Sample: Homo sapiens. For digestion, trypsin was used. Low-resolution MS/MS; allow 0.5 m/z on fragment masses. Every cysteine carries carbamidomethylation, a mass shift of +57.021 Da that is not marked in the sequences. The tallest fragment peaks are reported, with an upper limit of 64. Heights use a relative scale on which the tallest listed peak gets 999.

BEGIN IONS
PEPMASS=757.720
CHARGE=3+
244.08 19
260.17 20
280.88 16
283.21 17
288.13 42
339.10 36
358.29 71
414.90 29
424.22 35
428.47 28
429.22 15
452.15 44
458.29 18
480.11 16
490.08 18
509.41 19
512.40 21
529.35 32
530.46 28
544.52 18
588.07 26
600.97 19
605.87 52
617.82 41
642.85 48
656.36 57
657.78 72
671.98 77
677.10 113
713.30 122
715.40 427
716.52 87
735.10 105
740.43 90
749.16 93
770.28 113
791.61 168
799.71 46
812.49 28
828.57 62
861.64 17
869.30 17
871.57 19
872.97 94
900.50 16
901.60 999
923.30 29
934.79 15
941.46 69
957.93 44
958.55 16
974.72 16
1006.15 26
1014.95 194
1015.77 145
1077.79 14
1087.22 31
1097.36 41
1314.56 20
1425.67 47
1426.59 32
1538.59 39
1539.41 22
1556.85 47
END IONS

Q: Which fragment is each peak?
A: 901.60 y16++, 715.40 y6+, 1014.95 y19++, 791.61 y14++, 713.30 b14-H2O++, 677.10 y19+++, 735.10 y13++, 872.97 y15++, 716.52 y6+ isotope, 358.29 y6++, 941.46 y8+, 828.57 y7+, 1556.85 b15+, 1425.67 b14-H2O+, 452.15 b5-H2O+, 957.93 y17++, 288.13 y2+, 617.82 y11++, 339.10 b4-H2O+, 1426.59 b14-H2O+ isotope, 414.90 y7++, 1006.15 y19-H2O++

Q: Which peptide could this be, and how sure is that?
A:
1) ELGGLGM(+31.99)LSM(+15.99)GHVLIPQSDLR (90%)

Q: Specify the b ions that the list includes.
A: b15.

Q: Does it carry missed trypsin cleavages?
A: No site was missed.

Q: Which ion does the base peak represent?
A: Peak m/z 901.60 -> y16++: the last 16 residues (GMLSMGHVLIPQSDLR), charge 2+.